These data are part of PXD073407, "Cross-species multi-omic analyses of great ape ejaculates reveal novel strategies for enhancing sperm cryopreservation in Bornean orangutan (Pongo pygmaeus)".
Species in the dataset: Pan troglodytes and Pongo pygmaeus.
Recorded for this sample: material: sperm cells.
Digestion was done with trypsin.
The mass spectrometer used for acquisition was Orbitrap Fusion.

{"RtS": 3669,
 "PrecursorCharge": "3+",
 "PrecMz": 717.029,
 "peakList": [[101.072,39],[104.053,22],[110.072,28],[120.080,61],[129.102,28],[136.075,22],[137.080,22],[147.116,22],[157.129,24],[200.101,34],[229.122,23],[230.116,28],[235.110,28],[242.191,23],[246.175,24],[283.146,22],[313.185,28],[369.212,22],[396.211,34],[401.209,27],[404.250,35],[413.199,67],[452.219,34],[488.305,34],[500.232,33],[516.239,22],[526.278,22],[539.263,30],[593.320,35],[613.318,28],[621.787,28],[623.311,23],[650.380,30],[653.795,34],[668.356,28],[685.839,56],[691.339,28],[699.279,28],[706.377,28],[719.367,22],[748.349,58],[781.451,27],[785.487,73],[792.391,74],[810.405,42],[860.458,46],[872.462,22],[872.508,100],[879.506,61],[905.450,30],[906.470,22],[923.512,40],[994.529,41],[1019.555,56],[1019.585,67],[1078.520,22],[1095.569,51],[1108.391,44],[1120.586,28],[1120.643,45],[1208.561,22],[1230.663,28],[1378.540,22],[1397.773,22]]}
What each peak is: 404.250 -> y4; 650.380 -> y6 +FV; 879.506 -> y8 +TQ; 994.529 -> y9 +D; 1095.569 -> y10 +T; 452.219 -> b4; 810.405 -> b8; 923.512 -> b9 +L; 129.102 -> y1-H2O; 691.339 -> b7-H2O; 792.391 -> b8-H2O; 906.470 -> b9-NH3; 101.072 -> imm Q; 104.053 -> imm M; 110.072 -> imm H; 120.080 -> imm F
Rank 1: NLHSVTGTLMTDTQFVSAVK (prob. 90%)
Modified residues: none | Theoretical neutral mass: 2148.0885 Da | Protein match: AKAP3 isoform 1 (AKAP3, A0A6D2XEQ1) | Neutral mass: 2148.065 Da